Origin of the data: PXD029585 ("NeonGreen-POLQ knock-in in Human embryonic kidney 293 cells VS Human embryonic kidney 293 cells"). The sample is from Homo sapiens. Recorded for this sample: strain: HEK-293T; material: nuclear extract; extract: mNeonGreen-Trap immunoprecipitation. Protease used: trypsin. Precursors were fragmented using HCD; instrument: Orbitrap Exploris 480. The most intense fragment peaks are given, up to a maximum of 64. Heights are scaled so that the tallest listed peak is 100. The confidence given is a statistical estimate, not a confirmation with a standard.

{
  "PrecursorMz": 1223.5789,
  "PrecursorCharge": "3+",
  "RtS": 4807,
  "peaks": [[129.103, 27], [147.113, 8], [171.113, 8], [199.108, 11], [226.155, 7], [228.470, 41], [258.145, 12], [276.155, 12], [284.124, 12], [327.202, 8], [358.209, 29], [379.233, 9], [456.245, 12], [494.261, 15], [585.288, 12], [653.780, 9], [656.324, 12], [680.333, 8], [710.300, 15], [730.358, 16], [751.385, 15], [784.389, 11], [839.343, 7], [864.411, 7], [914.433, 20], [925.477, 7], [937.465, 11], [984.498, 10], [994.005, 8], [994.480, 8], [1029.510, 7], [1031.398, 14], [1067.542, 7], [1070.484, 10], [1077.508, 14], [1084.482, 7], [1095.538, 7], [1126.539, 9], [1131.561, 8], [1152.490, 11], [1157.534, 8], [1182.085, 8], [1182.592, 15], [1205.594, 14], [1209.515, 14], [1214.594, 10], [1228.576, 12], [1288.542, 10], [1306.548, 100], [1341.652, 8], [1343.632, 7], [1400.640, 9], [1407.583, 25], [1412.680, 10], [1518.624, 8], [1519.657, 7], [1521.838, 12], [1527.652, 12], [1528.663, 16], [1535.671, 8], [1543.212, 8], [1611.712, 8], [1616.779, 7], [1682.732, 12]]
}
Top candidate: TPKEEAQSLEDLAGFKELFQTPGPSEESMTDEK, probability 0.99
Modified residues: none
Theoretical neutral mass: 3667.7087 Da
Precursor mass error: +1.7 ppm
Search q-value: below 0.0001
From protein: Proliferation marker protein Ki-67 (MKI67, P46013)
Residues: 1091-1123
Protein's organism: Homo sapiens
Observed mass: 3667.715 Da
Fragment ions: 129.10 y1-H2O+, 147.11 y1+, 171.11 a2+, 199.11 b2+, 226.16 int. PK, 258.15 y2-H2O+, 276.16 y2+, 327.20 b3+, 456.25 b4+, 585.29 b5+, 653.78 y12++, 656.32 b6+, 710.30 y6+, 784.39 b7+, 839.34 y7+, 937.47 b17++, 984.50 b9+, 994.01 b18++, 1067.54 b19++, 1095.54 b10-H2O+, 1131.56 b20++, 1152.49 y10+, 1182.09 b21++, 1182.59 b21++ isotope, 1209.52 y11+, 1228.58 b11+, 1288.54 y12-H2O+, 1306.55 y12+, 1341.65 b12+, 1407.58 y13+, 1412.68 b13+, 1518.62 y14-NH3+, 1535.67 y14+, 1616.78 b15+, 1682.73 y15+